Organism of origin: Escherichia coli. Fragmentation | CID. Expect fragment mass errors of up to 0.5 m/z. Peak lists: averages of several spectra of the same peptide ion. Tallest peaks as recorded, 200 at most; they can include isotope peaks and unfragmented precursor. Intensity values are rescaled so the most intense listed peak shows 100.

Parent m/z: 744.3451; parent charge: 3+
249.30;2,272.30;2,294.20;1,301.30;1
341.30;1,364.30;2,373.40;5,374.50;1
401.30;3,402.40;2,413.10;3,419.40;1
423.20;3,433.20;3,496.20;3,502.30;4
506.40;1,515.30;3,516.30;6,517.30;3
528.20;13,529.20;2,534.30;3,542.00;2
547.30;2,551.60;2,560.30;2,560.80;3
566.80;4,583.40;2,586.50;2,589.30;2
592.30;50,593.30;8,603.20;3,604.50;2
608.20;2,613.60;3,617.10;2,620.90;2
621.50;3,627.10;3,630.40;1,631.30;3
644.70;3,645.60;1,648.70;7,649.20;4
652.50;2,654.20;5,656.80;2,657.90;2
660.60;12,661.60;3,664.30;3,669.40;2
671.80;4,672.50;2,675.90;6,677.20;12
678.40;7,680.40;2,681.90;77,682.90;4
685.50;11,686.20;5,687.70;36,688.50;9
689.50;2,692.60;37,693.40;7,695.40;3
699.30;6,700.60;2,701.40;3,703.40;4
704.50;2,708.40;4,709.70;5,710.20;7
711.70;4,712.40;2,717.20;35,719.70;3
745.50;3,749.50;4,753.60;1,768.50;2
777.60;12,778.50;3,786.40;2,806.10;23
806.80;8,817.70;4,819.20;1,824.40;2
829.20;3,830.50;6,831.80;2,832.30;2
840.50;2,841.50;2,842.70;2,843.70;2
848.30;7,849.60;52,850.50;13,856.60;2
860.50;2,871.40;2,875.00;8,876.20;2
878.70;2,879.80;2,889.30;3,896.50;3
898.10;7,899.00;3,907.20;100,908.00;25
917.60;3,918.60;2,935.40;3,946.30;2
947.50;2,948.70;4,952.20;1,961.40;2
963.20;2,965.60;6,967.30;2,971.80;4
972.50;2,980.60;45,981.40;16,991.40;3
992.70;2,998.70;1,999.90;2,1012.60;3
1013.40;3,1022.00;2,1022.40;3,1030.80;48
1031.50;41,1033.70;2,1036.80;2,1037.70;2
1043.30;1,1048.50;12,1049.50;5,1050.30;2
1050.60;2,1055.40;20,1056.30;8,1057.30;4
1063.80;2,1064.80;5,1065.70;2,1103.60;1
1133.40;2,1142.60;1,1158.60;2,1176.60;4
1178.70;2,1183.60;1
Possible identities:
* GLTFDSGGISIKPSEGM(+15.99)DEM(+15.99)K - very strong
Theoretical neutral mass: 2230.0134 Da
Explained intensity: 46%
Bonds covered: 13 of 20
Protein match: Cytosol aminopeptidase (pepA, P68767)
Organism: Escherichia coli
Stretches of unproven order: G1-L2, G8-I9, P13-S14, E15-G16, M17-D18, E19-K21
Explained peaks:
m/z 423.20: y3
m/z 528.20: y9^2
m/z 534.30: b5
m/z 592.30: y10^2
m/z 685.50: y5
m/z 687.70: y19^3
m/z 692.60: y12^2
m/z 717.20: b8-18
m/z 777.60: y14^2
m/z 806.10: y15^2
m/z 849.60: y16^2
m/z 871.40: y7
m/z 907.20: y17^2
m/z 935.40: b10
m/z 980.60: y18^2
m/z 1030.80: y19^2
m/z 1048.50: b11
m/z 1049.50: b11 isotope
m/z 1055.40: y9
m/z 1056.30: y9 isotope
m/z 1176.60: b12